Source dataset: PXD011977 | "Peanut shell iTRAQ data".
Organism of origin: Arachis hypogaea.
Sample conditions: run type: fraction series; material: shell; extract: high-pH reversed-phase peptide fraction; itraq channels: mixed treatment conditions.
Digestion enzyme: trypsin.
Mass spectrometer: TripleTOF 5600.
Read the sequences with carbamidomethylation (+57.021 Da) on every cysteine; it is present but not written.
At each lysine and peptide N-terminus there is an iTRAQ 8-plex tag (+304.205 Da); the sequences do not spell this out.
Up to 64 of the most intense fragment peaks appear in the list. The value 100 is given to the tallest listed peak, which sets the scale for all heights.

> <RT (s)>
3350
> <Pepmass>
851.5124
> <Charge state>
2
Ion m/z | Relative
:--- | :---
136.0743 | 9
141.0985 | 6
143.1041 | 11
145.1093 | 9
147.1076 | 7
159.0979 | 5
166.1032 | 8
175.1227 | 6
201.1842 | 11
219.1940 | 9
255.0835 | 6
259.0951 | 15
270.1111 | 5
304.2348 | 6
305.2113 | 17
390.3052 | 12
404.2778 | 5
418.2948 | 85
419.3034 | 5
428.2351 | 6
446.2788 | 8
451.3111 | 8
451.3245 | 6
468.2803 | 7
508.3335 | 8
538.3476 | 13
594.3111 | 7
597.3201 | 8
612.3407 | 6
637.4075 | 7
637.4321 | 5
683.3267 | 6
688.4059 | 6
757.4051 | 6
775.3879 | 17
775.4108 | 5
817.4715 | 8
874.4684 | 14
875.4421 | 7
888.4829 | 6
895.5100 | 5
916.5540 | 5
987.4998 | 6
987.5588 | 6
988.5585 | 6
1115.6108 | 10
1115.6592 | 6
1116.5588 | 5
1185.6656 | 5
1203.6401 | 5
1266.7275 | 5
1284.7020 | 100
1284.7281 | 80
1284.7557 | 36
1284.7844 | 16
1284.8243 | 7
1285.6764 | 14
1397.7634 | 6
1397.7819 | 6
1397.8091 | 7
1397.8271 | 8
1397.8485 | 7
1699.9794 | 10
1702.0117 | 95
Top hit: IPTVVAEIETAVR (prob. 90%)
Chemical formula: C69[13C]7H132N19[15N]O23
Calculated mass: 1700.9979 Da
Share of listed intensity explained: 37%
Bonds covered: 6 of 12
Order not fixed by the main ion series: P2-V4, A6-E7, I8-E9, T10-V12
Explained peaks: 175.1227 is y1, 390.3052 is a1, 418.2948 is b1, 446.2788 is y4, 688.4059 is y6, 888.4829 is y8, 987.5588 is y9, 988.5585 is y9 M+1, 1266.7275 is y12-H2O, 1284.7281 is y12, 1702.0117 is precursor